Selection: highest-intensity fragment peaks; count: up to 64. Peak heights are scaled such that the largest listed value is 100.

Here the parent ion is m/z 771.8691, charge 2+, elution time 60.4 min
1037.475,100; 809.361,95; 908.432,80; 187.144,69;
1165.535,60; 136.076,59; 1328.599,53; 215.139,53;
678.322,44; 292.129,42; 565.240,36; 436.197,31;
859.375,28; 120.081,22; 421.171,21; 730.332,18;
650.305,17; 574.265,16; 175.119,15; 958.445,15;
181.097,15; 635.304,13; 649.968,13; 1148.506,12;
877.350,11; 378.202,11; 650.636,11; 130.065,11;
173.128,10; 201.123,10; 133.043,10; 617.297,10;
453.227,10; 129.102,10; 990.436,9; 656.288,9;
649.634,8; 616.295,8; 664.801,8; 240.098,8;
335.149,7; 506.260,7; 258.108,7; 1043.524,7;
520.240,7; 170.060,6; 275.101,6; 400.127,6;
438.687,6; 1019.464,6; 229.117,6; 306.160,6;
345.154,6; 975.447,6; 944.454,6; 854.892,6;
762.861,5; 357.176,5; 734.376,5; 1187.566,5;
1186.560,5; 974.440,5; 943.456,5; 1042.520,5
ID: TLYQEVMLETC[+57.0215]R
Confidence in the match: firm
Mass error: +1.2 ppm | Bond coverage: 10 of 11 | Protein match: Zinc finger protein 599 (ZNF599, Q96NL3) | Location: 32-43 | Taxon: Homo sapiens | Measured neutral mass: 1541.724 Da
Annotated peaks:
1037.475,100 [y8]; 809.361,95 [y6]; 908.432,80 [y7]; 187.144,69 [a2];
1165.535,60 [y9]; 136.076,59 [immonium Y]; 1328.599,53 [y10]; 215.139,53 [b2];
678.322,44 [y5]; 292.129,42 [int YQ]; 565.240,36 [y4]; 436.197,31 [y3];
859.375,28 [none]; 120.081,22 [none]; 421.171,21 [int YQE]; 730.332,18 [none];
650.305,17 [none]; 574.265,16 [y9-H2O²⁺]; 175.119,15 [y1]; 958.445,15 [none];
181.097,15 [none]; 635.304,13 [b5]; 649.968,13 [none]; 1148.506,12 [y9-NH3];
877.350,11 [none]; 378.202,11 [b3]; 650.636,11 [none]; 130.065,11 [none];
173.128,10 [none]; 201.123,10 [int EV-CO]; 133.043,10 [immonium C(cam)]; 617.297,10 [b5-H2O];
453.227,10 [none]; 129.102,10 [none]; 990.436,9 [none]; 656.288,9 [y10-NH3²⁺];
649.634,8 [none]; 616.295,8 [none]; 664.801,8 [y10²⁺]; 240.098,8 [int QE-H2O];
335.149,7 [y2]; 506.260,7 [b4]; 258.108,7 [int QE]; 1043.524,7 [none];
520.240,7 [int YQEV]; 170.060,6 [none]; 275.101,6 [none]; 400.127,6 [none];
438.687,6 [none]; 1019.464,6 [y8-H2O]; 229.117,6 [int EV]; 306.160,6 [none];
345.154,6 [none]; 975.447,6 [none]; 944.454,6 [none]; 854.892,6 [none];
762.861,5 [parent-H2O²⁺]; 357.176,5 [int QEV]; 734.376,5 [b6]; 1187.566,5 [none];
1186.560,5 [none]; 974.440,5 [none]; 943.456,5 [none]; 1042.520,5 [none]

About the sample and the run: Taxonomy: Homo sapiens. Conditions of this sample: strain: HEK293T; material: cells; genotype: FLAG-KAP1 overexpression. enzyme=trypsin. The spectra come from Q Exactive, and fragmentation was by HCD.